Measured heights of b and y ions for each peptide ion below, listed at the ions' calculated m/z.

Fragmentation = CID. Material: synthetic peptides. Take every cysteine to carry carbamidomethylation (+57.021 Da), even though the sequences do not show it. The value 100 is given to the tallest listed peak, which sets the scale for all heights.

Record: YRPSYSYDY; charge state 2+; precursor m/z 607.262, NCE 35
182.081	13.6 <y1>
297.108	41.8 <y2>
320.172	62.6 <b2>
377.680	0.4 <b6 2+>
417.224	0.4 <b3>
459.211	3.7 <b7 2+>
460.171	13.0 <y3>
504.257	6.0 <b4>
516.725	100.0 <b8 2+>
525.730	0.6 <y8 2+>
547.203	16.3 <y4>
667.320	34.2 <b5>
710.267	4.0 <y5>
754.352	24.4 <b6>
797.299	0.7 <y6>
894.352	84.5 <y7>
917.415	71.2 <b7>
1032.442	81.5 <b8>
1050.453	1.0 <y8>

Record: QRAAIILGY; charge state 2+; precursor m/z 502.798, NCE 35
182.081	28.1 <y1>
239.103	60.4 <y2>
270.666	0.1 <b5 2+>
285.167	1.9 <b2>
327.208	5.2 <b6 2+>
352.187	45.4 <y3>
383.750	21.4 <b7 2+>
412.261	55.6 <b8 2+>
427.241	4.5 <b4>
438.769	0.1 <y8 2+>
465.271	27.3 <y4>
540.325	32.8 <b5>
578.355	3.5 <y5>
649.392	0.5 <y6>
653.409	73.7 <b6>
720.429	2.3 <y7>
766.493	100.0 <b7>
823.515	35.6 <b8>
876.530	0.1 <y8>

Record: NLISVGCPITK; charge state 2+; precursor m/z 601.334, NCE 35
228.134	15.1 <b2>
248.160	4.9 <y2>
338.178	0.5 <y6 2+>
341.218	52.8 <b3>
361.245	1.5 <y3>
387.713	0.3 <y7 2+>
428.250	10.7 <b4>
431.229	0.5 <y8 2+>
458.297	13.5 <y4>
487.771	15.7 <y9 2+>
527.319	9.2 <b5>
544.313	4.0 <y10 2+>
584.340	15.7 <b6>
618.328	13.7 <y5>
675.349	66.9 <y6>
744.371	11.1 <b7>
774.418	16.3 <y7>
841.424	1.5 <b8>
861.450	100.0 <y8>
954.508	4.3 <b9>
974.534	47.5 <y9>
1055.555	11.6 <b10>
1087.618	0.4 <y10>